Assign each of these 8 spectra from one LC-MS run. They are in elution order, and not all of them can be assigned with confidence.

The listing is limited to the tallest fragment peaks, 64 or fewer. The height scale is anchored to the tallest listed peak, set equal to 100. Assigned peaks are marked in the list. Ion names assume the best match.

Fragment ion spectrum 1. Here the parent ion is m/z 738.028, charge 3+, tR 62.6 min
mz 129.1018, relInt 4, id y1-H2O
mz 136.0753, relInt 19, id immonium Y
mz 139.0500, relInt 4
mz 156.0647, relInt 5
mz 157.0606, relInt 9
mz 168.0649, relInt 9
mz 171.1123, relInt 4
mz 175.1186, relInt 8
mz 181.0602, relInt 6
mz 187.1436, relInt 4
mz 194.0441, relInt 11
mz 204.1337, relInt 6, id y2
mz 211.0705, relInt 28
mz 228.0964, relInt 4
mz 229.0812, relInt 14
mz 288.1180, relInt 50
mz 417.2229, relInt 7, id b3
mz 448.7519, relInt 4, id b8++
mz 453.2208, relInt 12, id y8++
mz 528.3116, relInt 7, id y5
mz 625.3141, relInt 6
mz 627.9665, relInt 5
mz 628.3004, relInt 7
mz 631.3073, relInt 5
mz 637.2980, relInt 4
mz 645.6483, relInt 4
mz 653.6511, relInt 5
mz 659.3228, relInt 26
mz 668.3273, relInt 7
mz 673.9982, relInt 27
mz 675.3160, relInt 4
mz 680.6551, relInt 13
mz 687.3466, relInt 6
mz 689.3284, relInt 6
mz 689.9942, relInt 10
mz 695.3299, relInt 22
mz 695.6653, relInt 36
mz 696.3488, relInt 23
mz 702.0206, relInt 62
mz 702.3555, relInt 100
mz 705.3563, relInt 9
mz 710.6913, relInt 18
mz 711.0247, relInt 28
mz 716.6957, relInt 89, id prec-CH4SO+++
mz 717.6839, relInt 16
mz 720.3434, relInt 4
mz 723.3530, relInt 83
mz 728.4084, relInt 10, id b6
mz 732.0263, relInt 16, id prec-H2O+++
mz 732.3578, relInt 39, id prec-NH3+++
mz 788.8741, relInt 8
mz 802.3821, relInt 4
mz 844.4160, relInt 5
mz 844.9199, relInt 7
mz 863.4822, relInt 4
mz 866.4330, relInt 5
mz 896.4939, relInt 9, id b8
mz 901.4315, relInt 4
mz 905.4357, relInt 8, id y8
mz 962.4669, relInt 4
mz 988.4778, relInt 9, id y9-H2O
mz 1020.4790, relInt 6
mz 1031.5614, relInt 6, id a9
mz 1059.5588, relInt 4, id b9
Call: YPRPTLPAYM[+15.9949]TPIEPQVGK, carrying a calcium ion in place of two protons (+37.947 Da) at an undetermined site
Conf.: 0.40
Close rivals: something else [0.60]
Observed mass: 2211.062 Da

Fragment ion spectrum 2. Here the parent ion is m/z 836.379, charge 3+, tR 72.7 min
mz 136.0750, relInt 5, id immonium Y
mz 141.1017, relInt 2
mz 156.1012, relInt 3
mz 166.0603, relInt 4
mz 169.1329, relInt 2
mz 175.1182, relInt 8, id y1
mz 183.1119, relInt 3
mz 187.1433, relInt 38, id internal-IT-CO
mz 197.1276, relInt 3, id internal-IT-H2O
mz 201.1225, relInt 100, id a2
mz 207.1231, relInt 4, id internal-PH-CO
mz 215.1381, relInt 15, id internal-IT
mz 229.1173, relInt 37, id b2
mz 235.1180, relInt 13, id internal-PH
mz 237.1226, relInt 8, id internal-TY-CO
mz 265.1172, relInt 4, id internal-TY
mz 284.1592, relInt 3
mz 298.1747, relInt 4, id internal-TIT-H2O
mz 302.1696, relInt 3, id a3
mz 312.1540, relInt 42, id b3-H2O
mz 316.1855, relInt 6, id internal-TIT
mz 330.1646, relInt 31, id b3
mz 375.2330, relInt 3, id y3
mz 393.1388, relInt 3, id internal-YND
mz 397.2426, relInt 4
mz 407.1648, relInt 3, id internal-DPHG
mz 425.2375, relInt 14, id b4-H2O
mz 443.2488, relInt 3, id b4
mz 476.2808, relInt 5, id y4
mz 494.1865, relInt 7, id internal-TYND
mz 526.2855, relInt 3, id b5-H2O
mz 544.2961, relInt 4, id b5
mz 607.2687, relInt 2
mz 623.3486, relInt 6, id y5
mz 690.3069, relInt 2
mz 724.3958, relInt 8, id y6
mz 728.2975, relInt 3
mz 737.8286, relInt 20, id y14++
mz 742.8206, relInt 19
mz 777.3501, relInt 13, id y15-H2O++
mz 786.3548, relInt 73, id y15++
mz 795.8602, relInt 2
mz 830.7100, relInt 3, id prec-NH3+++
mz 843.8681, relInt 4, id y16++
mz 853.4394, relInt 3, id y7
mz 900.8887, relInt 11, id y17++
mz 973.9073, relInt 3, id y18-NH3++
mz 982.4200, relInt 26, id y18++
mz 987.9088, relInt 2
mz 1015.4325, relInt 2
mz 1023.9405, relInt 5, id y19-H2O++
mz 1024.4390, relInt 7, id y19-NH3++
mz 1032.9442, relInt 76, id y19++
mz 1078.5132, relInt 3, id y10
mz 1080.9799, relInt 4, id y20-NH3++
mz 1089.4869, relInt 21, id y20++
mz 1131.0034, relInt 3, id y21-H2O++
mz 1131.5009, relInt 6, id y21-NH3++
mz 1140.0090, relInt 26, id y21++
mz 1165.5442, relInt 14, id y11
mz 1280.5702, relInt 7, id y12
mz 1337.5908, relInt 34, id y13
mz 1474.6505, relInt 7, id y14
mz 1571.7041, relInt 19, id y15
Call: DITITYNDPHGDSN[-17.0265]GAETFTSIR
Conf.: 0.70
Close rivals: something else [0.30]
Observed mass: 2506.115 Da

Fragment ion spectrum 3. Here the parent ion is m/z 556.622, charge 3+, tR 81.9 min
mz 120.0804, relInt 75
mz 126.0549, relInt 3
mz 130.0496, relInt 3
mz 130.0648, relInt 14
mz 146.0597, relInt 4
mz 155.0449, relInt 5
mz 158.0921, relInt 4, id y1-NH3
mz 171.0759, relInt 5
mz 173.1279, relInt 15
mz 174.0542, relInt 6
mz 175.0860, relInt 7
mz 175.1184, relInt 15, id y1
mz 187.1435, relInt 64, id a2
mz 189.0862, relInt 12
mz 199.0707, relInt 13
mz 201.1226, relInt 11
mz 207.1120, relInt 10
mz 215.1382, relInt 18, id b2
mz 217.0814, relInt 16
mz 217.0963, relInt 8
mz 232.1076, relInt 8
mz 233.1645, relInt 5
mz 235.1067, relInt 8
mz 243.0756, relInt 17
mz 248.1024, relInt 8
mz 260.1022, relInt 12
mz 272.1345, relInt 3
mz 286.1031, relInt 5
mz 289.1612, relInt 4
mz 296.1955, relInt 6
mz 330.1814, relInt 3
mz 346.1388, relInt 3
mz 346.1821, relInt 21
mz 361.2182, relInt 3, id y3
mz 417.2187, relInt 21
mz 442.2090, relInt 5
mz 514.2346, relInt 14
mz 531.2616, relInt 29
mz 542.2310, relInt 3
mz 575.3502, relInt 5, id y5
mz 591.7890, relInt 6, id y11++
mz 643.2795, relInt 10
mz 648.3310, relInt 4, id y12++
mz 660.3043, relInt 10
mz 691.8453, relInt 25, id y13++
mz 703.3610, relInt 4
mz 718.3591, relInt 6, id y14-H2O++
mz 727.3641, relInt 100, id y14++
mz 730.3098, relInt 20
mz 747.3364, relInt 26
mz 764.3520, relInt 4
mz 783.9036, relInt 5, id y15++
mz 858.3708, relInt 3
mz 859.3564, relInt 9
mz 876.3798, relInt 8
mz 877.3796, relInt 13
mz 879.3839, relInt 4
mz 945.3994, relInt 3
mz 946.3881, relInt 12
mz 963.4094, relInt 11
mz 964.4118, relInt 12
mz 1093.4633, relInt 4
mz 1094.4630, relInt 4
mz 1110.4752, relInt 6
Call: TLASIANGLDDTLVSR with a sodium ion in place of a proton (+21.982 Da); the site is not settled
Conf.: 0.90
Close rivals: none
Protein: Flavin prenyltransferase UbiX (ubiX, A0A060HHC5); Taxon: Nitrososphaera viennensis; Observed mass: 1666.844 Da

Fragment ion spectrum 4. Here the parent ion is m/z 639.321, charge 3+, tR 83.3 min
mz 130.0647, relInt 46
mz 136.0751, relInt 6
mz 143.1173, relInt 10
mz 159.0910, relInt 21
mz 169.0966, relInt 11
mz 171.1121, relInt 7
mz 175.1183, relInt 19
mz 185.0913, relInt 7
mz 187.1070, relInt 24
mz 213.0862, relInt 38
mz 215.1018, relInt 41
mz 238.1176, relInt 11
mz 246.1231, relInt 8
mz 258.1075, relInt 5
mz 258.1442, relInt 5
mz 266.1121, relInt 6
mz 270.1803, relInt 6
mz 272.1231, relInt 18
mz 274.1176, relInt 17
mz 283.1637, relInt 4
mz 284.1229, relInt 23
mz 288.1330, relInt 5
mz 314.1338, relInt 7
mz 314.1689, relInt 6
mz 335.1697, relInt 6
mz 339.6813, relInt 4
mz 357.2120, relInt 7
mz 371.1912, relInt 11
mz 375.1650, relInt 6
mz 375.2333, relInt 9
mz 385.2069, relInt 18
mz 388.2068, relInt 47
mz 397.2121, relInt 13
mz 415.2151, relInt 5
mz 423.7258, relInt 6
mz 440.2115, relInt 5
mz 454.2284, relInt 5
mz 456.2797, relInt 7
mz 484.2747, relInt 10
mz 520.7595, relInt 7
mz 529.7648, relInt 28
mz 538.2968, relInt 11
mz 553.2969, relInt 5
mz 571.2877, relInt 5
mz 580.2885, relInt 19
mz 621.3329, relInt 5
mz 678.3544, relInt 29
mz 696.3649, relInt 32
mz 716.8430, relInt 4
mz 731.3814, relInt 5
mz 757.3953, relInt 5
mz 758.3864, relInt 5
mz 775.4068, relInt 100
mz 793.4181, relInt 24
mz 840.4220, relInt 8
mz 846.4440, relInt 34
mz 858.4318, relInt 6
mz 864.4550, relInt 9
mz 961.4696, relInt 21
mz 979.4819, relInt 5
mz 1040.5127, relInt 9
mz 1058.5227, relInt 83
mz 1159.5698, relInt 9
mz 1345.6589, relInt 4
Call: no peptide assigned
Observed mass: 1914.941 Da

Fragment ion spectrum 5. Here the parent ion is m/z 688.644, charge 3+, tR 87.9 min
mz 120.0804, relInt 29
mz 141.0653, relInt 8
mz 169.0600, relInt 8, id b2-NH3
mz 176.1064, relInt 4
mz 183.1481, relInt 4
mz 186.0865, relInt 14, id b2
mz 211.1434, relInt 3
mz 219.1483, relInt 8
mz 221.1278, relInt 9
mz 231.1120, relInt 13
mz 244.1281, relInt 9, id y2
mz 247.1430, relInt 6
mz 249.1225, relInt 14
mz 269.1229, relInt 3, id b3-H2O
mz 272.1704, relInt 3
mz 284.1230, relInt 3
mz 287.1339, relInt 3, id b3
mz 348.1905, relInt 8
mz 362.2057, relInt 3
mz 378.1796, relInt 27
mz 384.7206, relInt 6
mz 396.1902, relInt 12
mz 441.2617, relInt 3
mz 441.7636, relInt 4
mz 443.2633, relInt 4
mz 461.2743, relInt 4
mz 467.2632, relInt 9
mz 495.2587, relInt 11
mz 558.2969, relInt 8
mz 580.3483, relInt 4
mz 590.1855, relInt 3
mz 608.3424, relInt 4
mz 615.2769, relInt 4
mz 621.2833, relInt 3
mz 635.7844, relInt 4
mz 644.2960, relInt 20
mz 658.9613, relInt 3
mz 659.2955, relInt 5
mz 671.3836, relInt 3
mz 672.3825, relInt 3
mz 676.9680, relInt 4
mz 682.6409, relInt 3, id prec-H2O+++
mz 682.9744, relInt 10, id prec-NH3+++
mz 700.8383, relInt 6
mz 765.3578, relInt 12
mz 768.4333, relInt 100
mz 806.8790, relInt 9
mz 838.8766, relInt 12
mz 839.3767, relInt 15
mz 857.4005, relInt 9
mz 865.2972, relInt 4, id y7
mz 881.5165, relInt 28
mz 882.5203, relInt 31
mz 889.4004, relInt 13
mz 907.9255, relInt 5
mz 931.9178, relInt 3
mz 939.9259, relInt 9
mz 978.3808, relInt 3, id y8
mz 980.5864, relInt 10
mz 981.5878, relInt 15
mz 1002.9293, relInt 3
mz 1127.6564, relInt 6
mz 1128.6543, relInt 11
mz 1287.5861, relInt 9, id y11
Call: ANTTM[+15.9949]EIPVLLEENPNPQ + a calcium ion in place of two protons (+37.947 Da) (site open)
Conf.: 0.40
Close rivals: something else [0.60]
Observed mass: 2062.910 Da

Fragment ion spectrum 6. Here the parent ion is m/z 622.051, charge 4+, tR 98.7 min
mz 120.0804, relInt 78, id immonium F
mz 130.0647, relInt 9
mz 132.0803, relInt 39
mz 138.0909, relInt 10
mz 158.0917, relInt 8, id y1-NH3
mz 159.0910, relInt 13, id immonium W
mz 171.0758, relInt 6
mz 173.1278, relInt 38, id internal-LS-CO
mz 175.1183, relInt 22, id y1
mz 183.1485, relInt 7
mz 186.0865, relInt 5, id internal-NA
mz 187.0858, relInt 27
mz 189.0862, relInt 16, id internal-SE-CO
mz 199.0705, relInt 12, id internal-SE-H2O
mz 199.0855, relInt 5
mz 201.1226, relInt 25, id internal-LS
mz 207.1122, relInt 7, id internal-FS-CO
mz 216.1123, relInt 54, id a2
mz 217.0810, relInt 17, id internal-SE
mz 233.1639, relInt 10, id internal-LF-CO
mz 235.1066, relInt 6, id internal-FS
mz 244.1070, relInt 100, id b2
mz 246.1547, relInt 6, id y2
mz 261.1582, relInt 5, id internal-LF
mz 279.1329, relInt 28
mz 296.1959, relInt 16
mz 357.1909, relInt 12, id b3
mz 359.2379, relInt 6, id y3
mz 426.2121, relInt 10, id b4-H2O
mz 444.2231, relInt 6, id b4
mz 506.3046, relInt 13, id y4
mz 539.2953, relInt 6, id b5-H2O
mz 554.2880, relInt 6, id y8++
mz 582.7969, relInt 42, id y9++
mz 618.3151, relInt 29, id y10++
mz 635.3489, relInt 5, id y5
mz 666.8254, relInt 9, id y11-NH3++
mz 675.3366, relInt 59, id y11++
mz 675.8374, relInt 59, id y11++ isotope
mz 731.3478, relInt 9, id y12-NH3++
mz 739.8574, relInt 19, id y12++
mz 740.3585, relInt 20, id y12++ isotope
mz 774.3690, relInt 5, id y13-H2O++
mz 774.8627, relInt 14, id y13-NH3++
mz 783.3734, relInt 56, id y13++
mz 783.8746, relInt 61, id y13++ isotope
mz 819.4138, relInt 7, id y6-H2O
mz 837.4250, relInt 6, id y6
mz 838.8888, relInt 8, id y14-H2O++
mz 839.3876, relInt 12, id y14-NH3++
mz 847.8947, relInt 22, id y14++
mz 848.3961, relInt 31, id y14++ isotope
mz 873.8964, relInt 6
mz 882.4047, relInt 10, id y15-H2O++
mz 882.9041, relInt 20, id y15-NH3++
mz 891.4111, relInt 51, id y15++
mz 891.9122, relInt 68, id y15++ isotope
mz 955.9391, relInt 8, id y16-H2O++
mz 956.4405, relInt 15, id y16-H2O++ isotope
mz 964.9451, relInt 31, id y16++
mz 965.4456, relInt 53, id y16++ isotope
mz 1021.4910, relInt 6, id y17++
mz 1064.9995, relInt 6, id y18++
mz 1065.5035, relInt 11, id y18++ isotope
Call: GWLSLFSESENAGNRW[+15.9949]EFLAR
Conf.: 0.90
Close rivals: none
Calculated monoisotopic mass: 2484.1822 Da; Bond coverage: 18 of 20; Protein: Ammonia monooxygenase subunit B (amoB, A0A060HVN7); Taxon: Nitrososphaera viennensis; Observed mass: 2484.175 Da

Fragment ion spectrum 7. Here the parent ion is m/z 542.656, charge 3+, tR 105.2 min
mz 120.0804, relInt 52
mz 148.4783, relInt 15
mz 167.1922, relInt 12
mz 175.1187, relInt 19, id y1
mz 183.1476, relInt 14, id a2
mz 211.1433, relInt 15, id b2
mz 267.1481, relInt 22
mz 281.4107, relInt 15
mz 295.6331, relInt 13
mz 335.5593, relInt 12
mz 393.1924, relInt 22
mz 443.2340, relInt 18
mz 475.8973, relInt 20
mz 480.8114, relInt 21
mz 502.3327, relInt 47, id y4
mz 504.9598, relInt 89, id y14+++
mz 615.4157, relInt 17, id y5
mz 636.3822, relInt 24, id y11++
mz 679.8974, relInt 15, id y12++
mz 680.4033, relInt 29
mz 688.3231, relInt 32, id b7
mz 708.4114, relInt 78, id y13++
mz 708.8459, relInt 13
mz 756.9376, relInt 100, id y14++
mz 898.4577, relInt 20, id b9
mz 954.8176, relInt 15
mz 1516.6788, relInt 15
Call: IPGSPVDIPLITLIR and a sodium ion in place of a proton (+21.982 Da), position not fixed by the fragments
Conf.: 0.90
Close rivals: none
Protein: DNA-directed RNA polymerase subunit beta (rpoB, A0A060HG39); Taxon: Nitrososphaera viennensis; Observed mass: 1624.946 Da

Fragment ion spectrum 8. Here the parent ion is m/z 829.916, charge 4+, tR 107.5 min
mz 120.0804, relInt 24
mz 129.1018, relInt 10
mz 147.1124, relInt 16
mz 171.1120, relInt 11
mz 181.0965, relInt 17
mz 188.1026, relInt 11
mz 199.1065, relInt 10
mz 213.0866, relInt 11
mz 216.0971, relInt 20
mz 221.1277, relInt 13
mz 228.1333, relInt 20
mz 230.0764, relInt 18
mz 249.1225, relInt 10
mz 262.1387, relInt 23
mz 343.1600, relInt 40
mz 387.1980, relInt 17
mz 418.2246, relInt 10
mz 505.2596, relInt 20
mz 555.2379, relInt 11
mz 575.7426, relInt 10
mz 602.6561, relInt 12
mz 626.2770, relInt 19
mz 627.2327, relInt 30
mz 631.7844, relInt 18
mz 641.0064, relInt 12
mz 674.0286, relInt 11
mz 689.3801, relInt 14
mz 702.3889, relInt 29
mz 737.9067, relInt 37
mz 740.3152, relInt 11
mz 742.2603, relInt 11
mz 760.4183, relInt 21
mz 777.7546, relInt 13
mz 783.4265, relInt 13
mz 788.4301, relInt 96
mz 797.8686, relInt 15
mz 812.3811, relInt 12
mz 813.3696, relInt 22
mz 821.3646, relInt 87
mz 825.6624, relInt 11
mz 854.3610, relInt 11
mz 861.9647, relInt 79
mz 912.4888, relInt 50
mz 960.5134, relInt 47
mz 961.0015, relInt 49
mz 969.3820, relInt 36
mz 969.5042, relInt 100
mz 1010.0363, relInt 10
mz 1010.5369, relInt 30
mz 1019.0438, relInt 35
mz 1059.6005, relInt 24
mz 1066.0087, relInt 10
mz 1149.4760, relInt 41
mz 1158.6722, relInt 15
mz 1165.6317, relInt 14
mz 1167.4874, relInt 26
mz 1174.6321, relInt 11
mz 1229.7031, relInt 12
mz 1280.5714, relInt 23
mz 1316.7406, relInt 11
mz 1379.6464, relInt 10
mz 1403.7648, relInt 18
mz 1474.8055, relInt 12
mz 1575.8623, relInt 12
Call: no reliable match
Observed mass: 3315.635 Da

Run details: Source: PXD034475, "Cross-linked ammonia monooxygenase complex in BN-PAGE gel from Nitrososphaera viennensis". The origin of the sample is Nitrososphaera viennensis EN76. Digest: trypsin. MS/MS on Q Exactive HF, fragmentation by HCD.